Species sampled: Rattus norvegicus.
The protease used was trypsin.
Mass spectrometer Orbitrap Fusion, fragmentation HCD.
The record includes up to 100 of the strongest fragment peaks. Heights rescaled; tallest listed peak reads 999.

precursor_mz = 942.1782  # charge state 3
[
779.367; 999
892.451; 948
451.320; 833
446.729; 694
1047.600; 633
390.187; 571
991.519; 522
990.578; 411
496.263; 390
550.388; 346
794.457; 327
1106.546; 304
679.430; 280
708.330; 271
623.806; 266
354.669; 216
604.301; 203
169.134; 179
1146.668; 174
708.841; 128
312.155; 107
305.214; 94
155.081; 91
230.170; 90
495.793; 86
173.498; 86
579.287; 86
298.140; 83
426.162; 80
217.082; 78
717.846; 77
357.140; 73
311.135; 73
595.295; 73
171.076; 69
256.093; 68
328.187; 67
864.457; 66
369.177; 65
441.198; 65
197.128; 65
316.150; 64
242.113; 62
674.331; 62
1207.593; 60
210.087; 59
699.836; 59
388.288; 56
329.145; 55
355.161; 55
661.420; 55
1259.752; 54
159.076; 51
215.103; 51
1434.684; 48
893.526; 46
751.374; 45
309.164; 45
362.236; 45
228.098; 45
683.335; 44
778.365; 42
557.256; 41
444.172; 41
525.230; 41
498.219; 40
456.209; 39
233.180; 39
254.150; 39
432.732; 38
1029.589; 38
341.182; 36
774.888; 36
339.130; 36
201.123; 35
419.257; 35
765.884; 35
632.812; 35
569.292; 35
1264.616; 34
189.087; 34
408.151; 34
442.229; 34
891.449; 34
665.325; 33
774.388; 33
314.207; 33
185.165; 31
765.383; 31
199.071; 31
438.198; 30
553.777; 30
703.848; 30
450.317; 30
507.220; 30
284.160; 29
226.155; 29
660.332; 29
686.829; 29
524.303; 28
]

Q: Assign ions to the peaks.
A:
* 451.320 = y1
* 550.388 = y2
* 679.430 = y3
* 794.457 = y4
* 893.526 = y5
* 990.578 = y6
* 495.793 = y6++
* 1047.600 = y7
* 524.303 = y7++
* 1146.668 = y8
* 1259.752 = y9
* 362.236 = b1
* 419.257 = b2
* 579.287 = b3
* 708.330 = b4
* 779.367 = b5
* 892.451 = b6
* 991.519 = b7
* 1106.546 = b8
* 1207.593 = b9
* 1264.616 = b10
* 661.420 = y3-H2O
* 1029.589 = y7-H2O
* 1434.684 = b12-H2O
* 751.374 = a5
* 864.457 = a6
* 155.081 = internal-GP
* 159.076 = internal-TG
* 169.134 = internal-PV-CO
* 171.076 = internal-TS-H2O
* 189.087 = internal-TS
* 197.128 = internal-PV
* 199.071 = internal-DT-H2O
* 201.123 = internal-SL
* 215.103 = internal-VD
* 217.082 = internal-DT
* 254.150 = internal-VGP
* 298.140 = internal-VDT-H2O
* 312.155 = internal-PVD
* 314.207 = internal-SLL
* 316.150 = internal-VDT
* 328.187 = internal-IVD
* 369.177 = internal-GPVD
* 441.198 = internal-PVDE
* 305.214 = whole tag

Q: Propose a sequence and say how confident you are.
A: [+304.2071]-GGC[+57.0215]EAIVDTGTSLLVGPVDEVK[+304.2071] (99%)

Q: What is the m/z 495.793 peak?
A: The peak at m/z 495.793 comes from y6++, that is, the last 6 residues (PVDEVK), charge 2+.

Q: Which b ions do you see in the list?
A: b1, b2, b3, b4, b5, b6, b7, b8, b9 and b10.

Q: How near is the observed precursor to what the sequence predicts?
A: Error in ppm: -2.0 (calculated m/z 942.1801).

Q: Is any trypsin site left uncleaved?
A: No missed sites.